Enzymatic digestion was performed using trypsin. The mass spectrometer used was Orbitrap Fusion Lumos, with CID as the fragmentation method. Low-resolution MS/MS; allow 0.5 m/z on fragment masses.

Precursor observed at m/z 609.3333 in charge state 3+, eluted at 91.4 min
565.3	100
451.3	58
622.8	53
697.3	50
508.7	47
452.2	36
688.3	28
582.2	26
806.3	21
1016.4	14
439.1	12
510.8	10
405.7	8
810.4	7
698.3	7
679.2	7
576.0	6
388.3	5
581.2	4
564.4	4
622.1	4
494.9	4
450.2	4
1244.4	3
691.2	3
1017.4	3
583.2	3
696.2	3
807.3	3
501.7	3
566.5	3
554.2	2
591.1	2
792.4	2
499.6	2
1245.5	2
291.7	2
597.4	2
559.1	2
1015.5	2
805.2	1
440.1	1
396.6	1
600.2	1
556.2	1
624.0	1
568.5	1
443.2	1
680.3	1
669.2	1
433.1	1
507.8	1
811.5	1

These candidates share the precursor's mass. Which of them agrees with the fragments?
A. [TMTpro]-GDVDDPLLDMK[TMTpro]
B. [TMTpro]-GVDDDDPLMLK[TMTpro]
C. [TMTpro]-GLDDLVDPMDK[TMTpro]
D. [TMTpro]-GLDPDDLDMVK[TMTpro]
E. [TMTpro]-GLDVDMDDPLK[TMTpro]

(A)

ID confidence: secure, 99%
Peak annotations:
565.3 b8^2
451.3 y1
622.8 b9^2
697.3 y3
508.7 b7^2
688.3 b10^2
582.2 y2
806.3 b5
1016.4 b7
510.8 y6^2
405.7 y4^2
810.4 y4
698.3 y3+i
1244.4 b9
691.2 b4
1017.4 b7+i
583.2 y2+i
807.3 b5+i
501.7 y6-H2O^2
1245.5 b9+i
811.5 y4+i